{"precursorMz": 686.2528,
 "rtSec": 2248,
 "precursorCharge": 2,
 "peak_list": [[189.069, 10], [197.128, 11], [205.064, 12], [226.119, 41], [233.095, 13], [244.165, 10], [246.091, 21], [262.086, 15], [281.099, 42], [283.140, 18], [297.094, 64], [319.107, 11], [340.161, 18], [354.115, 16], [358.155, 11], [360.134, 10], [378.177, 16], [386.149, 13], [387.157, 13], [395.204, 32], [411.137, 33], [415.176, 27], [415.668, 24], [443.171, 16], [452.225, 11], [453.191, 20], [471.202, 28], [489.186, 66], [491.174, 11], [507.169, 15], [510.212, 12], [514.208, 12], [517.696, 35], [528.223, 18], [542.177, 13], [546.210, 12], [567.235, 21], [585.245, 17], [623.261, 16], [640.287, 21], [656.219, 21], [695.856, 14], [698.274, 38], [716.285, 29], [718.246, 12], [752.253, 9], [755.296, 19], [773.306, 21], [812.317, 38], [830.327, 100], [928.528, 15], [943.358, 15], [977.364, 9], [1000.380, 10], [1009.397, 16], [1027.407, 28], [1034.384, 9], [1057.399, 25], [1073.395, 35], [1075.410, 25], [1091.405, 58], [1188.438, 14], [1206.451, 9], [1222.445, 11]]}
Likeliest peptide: GPAGGMGGMGGM[Oxidation]GGMM
Match probability: 0.60
Lower-ranked matches: GPAGGMGGMGGMGGM[Oxidation]M, probability 0.25; GPAGGMGGMGGMGGMM[Oxidation], probability 0.10
Neutral mass: 1370.491 Da
Fragment matches (top candidate): internal GM (189.069), internal GM[Oxidation] (205.064), b3 (226.119), internal GGM (246.091), internal GGM[Oxidation] (262.086), y2 (281.099), b4 (283.140), internal GGM[Oxidation]G (319.107), b5 (340.161), b6-H2O (453.191), b6 (471.202), b7-H2O (510.212), b7 (528.223), y5 (542.177), b8-H2O (567.235), b8 (585.245), y7 (656.219), b9-H2O (698.274), b9 (716.285), b10-H2O (755.296), b10 (773.306), b11-H2O (812.317), b11 (830.327), b12 (977.364), b14-CH4SO (1027.407), b13 (1034.384), b14-H2O (1073.395), b14 (1091.405), b15 (1222.445)

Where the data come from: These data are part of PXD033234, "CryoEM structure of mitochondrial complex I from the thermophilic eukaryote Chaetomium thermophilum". Sampled organism(s): Thermochaetoides thermophila. Sample conditions: material: purified mitochondrial complex I. Protein cleavage by trypsin. For these measurements the instrument was Orbitrap Fusion Lumos and fragmentation was done by HCD.